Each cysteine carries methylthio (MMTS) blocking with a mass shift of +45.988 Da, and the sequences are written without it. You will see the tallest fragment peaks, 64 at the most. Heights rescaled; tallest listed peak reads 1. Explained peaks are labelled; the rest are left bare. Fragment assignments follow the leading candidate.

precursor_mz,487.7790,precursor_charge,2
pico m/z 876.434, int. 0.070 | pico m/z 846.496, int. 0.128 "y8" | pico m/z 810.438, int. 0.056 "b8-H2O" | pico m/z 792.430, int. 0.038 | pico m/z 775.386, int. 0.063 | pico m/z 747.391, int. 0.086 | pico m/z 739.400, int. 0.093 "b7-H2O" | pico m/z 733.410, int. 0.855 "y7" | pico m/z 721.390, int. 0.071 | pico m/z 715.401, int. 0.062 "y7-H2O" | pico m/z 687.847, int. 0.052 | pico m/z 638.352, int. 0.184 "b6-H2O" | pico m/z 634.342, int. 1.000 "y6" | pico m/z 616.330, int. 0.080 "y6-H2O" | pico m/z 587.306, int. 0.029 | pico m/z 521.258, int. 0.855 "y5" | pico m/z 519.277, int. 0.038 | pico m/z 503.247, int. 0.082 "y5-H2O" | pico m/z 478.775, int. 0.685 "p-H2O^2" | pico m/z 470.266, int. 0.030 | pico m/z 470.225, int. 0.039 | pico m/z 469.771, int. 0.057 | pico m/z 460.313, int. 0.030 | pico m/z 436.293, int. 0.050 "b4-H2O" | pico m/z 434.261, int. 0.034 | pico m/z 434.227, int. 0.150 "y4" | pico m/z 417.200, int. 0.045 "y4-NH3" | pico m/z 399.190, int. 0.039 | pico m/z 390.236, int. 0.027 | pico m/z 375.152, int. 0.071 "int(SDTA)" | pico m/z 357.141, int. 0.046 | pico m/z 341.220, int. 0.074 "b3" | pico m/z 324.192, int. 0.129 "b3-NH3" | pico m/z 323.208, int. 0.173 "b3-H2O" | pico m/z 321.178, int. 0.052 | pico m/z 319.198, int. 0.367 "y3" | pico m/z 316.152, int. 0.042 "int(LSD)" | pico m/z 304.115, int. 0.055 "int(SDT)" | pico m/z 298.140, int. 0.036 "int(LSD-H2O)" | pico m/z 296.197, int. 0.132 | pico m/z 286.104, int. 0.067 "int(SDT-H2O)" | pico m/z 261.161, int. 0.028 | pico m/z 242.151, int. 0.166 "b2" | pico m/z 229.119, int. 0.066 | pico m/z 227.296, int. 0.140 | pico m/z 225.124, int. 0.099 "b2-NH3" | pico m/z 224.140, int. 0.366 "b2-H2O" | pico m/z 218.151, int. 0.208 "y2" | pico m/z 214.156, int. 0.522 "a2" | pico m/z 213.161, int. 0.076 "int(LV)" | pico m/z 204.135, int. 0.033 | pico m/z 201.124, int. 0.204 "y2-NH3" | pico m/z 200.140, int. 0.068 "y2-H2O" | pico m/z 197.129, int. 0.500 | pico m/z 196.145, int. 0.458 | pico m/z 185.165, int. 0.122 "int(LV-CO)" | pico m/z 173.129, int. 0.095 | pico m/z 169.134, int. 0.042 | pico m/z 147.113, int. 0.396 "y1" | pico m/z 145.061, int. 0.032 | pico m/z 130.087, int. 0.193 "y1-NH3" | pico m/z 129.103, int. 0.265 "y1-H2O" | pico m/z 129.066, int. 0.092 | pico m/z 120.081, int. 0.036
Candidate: QLVLSDTAK
Estimated probability: 0.99
Molecular formula: C42H75N11O15
Calculated mass: 973.5444 Da
Precursor mass error: -1.0 ppm
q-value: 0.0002
Measured neutral mass: 973.543 Da
Order not fixed by the main ion series: none

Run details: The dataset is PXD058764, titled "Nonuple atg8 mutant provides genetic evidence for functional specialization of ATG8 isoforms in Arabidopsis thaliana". Sample origin: Arabidopsis thaliana. Digested with trypsin. Instrument and fragmentation method: Orbitrap Exploris 480, HCD.